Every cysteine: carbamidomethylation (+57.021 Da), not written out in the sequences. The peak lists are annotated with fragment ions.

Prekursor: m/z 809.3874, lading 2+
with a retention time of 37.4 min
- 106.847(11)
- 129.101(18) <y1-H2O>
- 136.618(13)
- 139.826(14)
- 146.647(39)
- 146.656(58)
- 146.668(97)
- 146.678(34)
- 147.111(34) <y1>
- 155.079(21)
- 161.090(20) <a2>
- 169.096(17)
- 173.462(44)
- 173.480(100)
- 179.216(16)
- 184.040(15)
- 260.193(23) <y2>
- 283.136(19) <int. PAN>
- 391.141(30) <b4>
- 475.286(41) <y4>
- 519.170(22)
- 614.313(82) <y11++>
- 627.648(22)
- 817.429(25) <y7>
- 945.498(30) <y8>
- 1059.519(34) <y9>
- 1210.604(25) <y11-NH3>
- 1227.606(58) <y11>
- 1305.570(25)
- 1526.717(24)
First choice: TSDSPANQQDVSQLK (prob. 90%)
Calculated monoisotopic mass: 1616.7642 Da
Precursor mass error: -2.4 ppm
Share of listed intensity explained: 43%
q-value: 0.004
Protein: Pyrroline-5-carboxylate reductase 3 (H4Q32_015219, A0ABQ8LNT5)
Location: 10-24
Taxon: Labeo rohita
Neutral mass: 1616.760 Da
Order taken from the database: T1-S4, P5-A6, Q9-V11, S12-Q13

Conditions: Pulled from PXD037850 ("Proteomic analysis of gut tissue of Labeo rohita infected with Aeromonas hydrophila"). The sample originates from Labeo rohita. Sample conditions: material: intestine tissue; treatment: vehicle (PBS injection); time: 48 hours post infection. Digestion was done with trypsin. MS2 spectra: HCD, acquired on Orbitrap Fusion.